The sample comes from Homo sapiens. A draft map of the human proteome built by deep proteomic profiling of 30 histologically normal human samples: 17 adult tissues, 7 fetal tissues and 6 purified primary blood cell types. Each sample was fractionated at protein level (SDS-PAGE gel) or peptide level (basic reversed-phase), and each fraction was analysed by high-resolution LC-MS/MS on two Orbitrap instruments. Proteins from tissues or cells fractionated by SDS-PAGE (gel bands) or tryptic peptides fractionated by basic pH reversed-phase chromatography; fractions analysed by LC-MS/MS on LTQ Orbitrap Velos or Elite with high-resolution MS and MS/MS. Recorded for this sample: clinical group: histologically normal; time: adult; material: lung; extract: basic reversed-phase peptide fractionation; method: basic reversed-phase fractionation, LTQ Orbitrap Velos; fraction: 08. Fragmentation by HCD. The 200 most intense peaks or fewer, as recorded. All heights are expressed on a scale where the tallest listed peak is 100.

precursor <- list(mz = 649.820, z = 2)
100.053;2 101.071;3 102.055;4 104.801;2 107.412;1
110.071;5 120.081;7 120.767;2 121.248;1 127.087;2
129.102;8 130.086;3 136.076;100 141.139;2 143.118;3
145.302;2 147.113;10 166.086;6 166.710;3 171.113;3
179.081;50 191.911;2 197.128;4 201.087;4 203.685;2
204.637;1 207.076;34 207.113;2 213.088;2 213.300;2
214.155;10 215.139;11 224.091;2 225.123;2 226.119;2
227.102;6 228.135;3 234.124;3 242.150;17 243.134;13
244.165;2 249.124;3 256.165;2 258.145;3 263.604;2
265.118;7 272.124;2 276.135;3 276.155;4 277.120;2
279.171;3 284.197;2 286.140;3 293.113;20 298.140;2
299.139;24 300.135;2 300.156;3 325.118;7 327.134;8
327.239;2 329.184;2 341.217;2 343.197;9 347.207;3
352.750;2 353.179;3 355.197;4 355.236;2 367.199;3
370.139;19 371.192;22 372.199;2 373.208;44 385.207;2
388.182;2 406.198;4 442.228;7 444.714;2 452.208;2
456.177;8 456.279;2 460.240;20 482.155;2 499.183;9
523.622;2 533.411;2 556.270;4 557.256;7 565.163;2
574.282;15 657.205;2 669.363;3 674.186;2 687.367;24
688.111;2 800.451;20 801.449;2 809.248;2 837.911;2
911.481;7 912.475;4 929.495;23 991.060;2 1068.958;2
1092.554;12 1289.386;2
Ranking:
  (+43.01)-YYEILNSPEK (confidence 99%)
Modified residues: carbamylation on the N-terminus | Calculated monoisotopic mass: 1297.6190 Da | Intensity explained: 66% | Backbone bonds with an ion: 9 of 9 | Residues whose order the peaks leave open: none
Fragment ions: imm E = 102.055, y1-H2O = 129.102, y1-NH3 = 130.086, imm Y = 136.076, y1 = 147.113, a1 = 179.081, b1 = 207.076, internal EI-CO = 215.139, internal EI-H2O = 225.123, internal PE = 227.102, internal LN = 228.135, internal EI = 243.134, y2-H2O = 258.145, internal YE-CO = 265.118, y2 = 276.155, internal YE = 293.113, internal ILN = 341.217, y3-H2O = 355.197, b2 = 370.139, y3 = 373.208, internal YEI = 406.198, y4-H2O = 442.228, y4 = 460.240, b3 = 499.183, y5-H2O = 556.270, y5-NH3 = 557.256, y5 = 574.282, y6-H2O = 669.363, y6 = 687.367, y7 = 800.451, y7 M+1 = 801.449, y8-H2O = 911.481, y8 = 929.495, y9 = 1092.554